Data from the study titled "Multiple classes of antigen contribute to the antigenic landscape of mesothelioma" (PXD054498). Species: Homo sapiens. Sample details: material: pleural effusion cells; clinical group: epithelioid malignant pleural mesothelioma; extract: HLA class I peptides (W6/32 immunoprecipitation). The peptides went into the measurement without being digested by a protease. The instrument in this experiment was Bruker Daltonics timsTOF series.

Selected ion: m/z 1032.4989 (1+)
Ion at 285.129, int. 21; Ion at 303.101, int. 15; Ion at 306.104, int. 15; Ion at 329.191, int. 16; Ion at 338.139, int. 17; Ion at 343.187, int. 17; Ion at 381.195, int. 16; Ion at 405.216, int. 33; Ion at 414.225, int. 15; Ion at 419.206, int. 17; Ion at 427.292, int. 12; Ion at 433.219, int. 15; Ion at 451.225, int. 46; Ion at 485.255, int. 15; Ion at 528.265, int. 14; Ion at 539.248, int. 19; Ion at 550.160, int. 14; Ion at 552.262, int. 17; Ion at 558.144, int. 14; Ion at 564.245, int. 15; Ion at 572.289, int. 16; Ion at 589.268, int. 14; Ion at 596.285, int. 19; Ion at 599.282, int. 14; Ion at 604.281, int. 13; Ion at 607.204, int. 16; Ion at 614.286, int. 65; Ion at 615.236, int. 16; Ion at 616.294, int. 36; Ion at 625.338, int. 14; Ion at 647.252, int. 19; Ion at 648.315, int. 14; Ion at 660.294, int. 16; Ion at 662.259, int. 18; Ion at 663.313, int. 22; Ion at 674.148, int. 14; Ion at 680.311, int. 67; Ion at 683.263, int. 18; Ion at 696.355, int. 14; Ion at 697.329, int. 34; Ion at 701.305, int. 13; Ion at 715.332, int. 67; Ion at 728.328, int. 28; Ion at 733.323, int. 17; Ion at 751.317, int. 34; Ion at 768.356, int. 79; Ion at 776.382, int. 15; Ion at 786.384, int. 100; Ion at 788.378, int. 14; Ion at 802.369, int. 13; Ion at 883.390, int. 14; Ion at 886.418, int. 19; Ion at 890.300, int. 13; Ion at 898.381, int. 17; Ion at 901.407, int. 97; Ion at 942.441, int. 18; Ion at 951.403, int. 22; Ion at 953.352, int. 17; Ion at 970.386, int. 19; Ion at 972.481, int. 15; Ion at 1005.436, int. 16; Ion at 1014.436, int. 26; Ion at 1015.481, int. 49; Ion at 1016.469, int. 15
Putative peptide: EHAIYTADL (99%)
Monoisotopic mass: 1031.4924 Da
Error: -0.7 ppm
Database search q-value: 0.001
From protein: TERF1-interacting nuclear factor 2 (TINF2, Q9BSI4)
Protein positions: 308-316
Species: Homo sapiens
Order not fixed by the main ion series: E1-A3
Fragment ions: 338.139 -> b3, 419.206 -> y4, 433.219 -> b4-H2O, 451.225 -> b4, 564.245 -> y5-H2O, 596.285 -> b5-H2O, 614.286 -> b5, 697.329 -> b6-H2O, 715.332 -> b6, 768.356 -> b7-H2O, 786.384 -> b7, 883.390 -> b8-H2O, 901.407 -> b8, 1015.481 -> precursor-NH3, 1016.469 -> precursor-NH3 isotope